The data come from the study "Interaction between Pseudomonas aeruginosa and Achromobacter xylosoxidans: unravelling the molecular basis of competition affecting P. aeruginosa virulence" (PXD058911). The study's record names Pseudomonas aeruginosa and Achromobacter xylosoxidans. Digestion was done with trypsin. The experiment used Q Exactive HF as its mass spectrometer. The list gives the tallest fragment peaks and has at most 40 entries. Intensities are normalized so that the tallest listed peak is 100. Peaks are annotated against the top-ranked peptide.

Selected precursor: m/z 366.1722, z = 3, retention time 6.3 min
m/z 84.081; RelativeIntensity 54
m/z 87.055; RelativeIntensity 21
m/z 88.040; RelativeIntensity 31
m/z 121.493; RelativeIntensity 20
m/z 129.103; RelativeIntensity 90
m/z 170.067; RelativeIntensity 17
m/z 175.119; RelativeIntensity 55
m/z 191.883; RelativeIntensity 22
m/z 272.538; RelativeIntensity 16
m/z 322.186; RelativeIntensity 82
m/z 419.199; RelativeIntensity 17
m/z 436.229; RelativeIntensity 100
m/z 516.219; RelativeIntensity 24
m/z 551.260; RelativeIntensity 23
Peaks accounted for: y1 +R = 175.119 | y2 +F = 322.186 | y3 +N = 436.229 | y4 +D = 551.260 | y3-NH3 = 419.199 | imm. K-NH3 = 84.081 | imm. N = 87.055 | imm. D = 88.040
Suggested sequence: SKENSDNFR (confidence 98%)
PTMs: none | Chemical formula: C44H69N15O18 | Theoretical neutral mass: 1095.4945 Da | Stretches of unproven order: S1-S5